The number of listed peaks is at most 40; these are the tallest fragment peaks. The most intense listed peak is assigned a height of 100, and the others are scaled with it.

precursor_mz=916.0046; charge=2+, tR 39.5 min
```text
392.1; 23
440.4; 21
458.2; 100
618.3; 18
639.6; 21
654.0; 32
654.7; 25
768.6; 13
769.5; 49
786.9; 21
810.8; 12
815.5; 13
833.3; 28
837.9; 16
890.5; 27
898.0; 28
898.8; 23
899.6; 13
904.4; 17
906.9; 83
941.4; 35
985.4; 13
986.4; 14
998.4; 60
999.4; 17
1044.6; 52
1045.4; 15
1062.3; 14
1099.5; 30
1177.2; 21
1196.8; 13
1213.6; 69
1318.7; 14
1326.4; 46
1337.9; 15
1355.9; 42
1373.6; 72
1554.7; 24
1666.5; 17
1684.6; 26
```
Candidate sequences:
* YLDILNTGTADPVPTIK (99%)
PTMs: none; Molecular formula: C83H135N19O27; Theoretical neutral mass: 1829.9775 Da; Error: +9.4 ppm; Intensity explained: 71%; Bond coverage: 11 of 16; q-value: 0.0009; Source protein: ABC transporter, substrate binding protein,mannose-related oligosaccharides (lp_3642, F9ULJ0); Protein positions: 445-461; Organism: Lactiplantibacillus plantarum
Fragment annotation: 458.2 [y4], 654.0 [y6], 769.5 [y7], 941.4 [y9], 998.4 [y10], 1099.5 [y11], 1213.6 [y12], 1326.4 [y13], 1554.7 [y15], 392.1 [b3], 618.3 [b5], 833.3 [b7], 890.5 [b8], 1062.3 [b10], 1177.2 [b11], 1373.6 [b13], 1684.6 [b16], 815.5 [b7-H2O], 1044.6 [b10-H2O], 906.9 [p-H2O^2], 999.4 [y10 13C]

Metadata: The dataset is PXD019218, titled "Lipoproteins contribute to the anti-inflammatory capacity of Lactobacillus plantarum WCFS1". Organism of origin: Lactiplantibacillus plantarum WCFS1. Recorded for this sample: strain: WCFS1; material: culture supernatant proteins; medium: chemically defined medium; extract: TCA precipitation, SDS-PAGE gel slices; genotype: lgt deletion mutant; fraction: gel slice 5. Digestion: trypsin. Which instrument and fragmentation? LTQ Orbitrap and CID. Fragment m/z values are accurate only to about 0.5.